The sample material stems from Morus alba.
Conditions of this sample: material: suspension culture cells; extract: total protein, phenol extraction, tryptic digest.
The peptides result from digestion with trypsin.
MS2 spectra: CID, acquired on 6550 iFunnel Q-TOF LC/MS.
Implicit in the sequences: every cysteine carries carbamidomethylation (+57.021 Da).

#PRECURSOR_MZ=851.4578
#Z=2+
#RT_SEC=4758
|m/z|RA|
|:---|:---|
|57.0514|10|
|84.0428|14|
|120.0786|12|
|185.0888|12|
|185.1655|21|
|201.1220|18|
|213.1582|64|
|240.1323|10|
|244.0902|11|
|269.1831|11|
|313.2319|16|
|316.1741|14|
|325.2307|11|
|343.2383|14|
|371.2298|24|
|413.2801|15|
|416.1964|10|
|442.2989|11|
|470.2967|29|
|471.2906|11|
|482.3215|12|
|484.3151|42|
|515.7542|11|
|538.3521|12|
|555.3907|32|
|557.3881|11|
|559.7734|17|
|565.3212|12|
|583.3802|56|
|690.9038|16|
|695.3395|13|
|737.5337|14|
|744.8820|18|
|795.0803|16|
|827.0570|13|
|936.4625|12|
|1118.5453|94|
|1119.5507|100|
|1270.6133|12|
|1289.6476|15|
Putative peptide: unknown